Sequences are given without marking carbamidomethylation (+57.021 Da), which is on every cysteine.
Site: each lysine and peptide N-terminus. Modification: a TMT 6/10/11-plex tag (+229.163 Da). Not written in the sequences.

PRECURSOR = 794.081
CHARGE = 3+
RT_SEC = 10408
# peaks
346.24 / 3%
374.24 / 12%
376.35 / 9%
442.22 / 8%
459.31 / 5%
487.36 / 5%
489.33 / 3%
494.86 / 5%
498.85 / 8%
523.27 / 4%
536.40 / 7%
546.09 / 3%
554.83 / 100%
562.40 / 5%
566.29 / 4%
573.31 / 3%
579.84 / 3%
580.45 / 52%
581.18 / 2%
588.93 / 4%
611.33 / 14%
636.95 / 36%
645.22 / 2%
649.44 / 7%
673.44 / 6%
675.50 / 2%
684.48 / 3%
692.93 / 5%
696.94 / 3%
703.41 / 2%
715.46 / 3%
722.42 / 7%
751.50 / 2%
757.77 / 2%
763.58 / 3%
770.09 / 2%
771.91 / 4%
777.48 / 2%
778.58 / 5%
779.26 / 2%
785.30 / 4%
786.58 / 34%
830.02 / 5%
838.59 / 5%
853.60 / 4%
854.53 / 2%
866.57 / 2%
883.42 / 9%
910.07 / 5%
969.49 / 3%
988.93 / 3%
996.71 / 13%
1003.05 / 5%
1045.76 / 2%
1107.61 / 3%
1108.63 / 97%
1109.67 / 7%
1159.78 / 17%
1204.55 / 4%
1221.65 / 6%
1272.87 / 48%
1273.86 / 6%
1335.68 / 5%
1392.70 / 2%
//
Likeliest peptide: AGDTVIPLYIPQ[Deamidated]CGECK
Est. probability: 0.95
Elemental formula: C99[13C]8H172N22[15N]2O32S2; Calculated mass: 2379.2220 Da; Share of listed intensity explained: 75%; Cleavages seen: 9 of 16; Precursor neutral mass: 2379.221 Da
Fragment ions: 376.35 y1, 536.40 y2, 722.42 y4, 1108.63 y7, 554.83 y7^2, 1221.65 y8, 611.33 y8^2, 692.93 y9^2, 673.44 b5, 786.58 b6, 883.42 b7, 996.71 b8, 498.85 b8^2, 1159.78 b9, 580.45 b9^2, 1272.87 b10, 636.95 b10^2, 830.02 b13^2, 1109.67 y7 M+1, 1273.86 b10 M+1

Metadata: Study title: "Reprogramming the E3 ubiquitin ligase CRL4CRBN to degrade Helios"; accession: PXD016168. The sample derives from Homo sapiens. Sample conditions: run type: fraction series; strain: Jurkat; material: cells; health: T-cell acute lymphoblastic leukemia cell line; time: 4 hours; tmt channels: vehicle (DMSO) x3, ALV1 1 µM, ALV2 1 µM; fraction: 17. The peptides come from proteins digested with trypsin. Instrument and fragmentation method: Orbitrap Fusion Lumos, CID. The fragment scans are low resolution (about ±0.5 m/z).